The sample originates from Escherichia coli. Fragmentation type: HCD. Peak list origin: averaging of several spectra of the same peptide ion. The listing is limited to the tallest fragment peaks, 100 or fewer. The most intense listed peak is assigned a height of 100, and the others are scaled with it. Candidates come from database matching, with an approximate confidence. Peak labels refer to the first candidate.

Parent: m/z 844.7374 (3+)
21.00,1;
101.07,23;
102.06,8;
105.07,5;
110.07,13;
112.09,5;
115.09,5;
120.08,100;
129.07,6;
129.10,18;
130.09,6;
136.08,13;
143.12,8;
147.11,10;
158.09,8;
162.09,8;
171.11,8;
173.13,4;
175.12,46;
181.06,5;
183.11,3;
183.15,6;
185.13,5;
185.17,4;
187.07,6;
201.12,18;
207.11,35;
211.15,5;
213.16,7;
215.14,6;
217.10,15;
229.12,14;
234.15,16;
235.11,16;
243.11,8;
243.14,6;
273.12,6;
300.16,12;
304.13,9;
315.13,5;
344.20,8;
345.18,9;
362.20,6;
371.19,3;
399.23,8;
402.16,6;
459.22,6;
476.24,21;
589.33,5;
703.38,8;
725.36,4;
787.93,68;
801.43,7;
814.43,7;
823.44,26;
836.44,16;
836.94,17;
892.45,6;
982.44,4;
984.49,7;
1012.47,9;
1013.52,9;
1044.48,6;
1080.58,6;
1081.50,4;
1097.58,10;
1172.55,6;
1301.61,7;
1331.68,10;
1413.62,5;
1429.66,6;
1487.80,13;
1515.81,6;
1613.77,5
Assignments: imm(Q) 101.07, imm(E) 102.06, imm(F) 120.08, y1-H2O 129.10, y1-NH3 130.09, y1 147.11, a2 207.11, b2-H2O 217.10, y2 234.15, b2 235.11, internal SQG 273.12, b3-H2O 304.13, internal EQG 315.13, y3-H2O 344.20, y3-NH3 345.18, y3 362.20, internal LQE 371.19, y4-NH3 459.22, y4 476.24, y5 589.33, y6 703.38, a10 984.49, b10 1012.47
What it could be:
  FSSQGEIVAALQEQGFDNINQSK and a sodium ion in place of a proton (+21.982 Da), position not fixed by the fragments | 90%
Taxon: Escherichia coli